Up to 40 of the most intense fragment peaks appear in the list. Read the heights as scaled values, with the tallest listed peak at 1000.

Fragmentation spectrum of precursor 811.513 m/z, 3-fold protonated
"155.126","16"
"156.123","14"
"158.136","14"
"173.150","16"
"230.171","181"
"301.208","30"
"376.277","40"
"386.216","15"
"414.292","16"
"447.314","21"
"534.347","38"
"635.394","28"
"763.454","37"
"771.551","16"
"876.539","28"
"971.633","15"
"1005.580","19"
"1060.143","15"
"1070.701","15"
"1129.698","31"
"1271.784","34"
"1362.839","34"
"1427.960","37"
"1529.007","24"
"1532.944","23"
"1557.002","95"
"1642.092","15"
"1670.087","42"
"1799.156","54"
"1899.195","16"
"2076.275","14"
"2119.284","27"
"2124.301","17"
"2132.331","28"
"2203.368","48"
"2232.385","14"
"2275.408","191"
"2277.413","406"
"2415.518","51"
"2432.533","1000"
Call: (tmt)-ALK(tmt)EAVK(tmt)EIQTSAK(tmt)
Est. probability: 99%
Other candidates: none found
Mods: a TMT 6/10/11-plex tag on the N-terminus, a TMT 6/10/11-plex tag on K3, a TMT 6/10/11-plex tag on K7 and a TMT 6/10/11-plex tag on K14 | Molecular formula: C98[13C]16H198N22[15N]4O30 | Bonds covered: 13 of 13 | Source protein: Cytoskeleton-associated protein 4 (CKAP4, Q07065) | Precursor neutral mass: 2431.517 Da | Residues whose order the peaks leave open: none
Ion assignments:
mz,ion
376.28,y1
447.31,y2
534.35,y3
635.39,y4
763.45,y5
876.54,y6
1005.58,y7
1362.84,y8
1532.94,y10
2132.33,y13
301.21,b1
414.29,b2
771.55,b3
971.63,b5
1070.70,b6
1427.96,b7
1557.00,b8
1670.09,b9
1899.20,b11
1529.01,a8
1642.09,a9
2432.53,parent
230.17,tag ion

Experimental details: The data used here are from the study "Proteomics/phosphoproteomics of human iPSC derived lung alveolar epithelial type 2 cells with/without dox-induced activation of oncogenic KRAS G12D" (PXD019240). The sample is from Homo sapiens. Recorded for this sample: strain: iPSC line with NKX2-1 GFP and SFTPC tdTomato reporters; material: iPSC-derived alveolar epithelial type 2 cells; genotype: doxycycline-inducible KRAS G12D in AAVS1; extract: whole proteome; tmt mix: doxycycline vs vehicle. Digested with trypsin. Instrument | Q Exactive HF-X. Fragment peaks have been charge-reduced to 1+ wherever their charge could be determined.